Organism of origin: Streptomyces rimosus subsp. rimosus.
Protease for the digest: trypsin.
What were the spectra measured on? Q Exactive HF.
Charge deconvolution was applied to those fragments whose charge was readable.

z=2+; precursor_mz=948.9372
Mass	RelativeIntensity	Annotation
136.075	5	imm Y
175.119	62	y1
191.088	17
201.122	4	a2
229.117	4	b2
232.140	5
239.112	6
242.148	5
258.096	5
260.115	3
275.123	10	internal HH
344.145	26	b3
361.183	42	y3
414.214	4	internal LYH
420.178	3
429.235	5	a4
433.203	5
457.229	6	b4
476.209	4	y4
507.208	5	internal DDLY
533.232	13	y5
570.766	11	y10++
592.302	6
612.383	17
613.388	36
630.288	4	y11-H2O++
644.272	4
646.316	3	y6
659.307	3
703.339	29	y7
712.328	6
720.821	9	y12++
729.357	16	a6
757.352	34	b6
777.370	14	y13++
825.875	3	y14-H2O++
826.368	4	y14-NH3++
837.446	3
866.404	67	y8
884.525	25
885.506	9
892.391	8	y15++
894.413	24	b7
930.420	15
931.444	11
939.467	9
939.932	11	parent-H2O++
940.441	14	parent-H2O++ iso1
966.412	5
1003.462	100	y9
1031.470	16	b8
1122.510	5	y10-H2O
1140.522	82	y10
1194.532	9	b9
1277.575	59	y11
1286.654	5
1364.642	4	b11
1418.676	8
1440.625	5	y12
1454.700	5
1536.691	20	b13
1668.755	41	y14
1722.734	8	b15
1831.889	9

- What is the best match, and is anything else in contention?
  IDDLYHHHYGIGDADR (confidence 99%)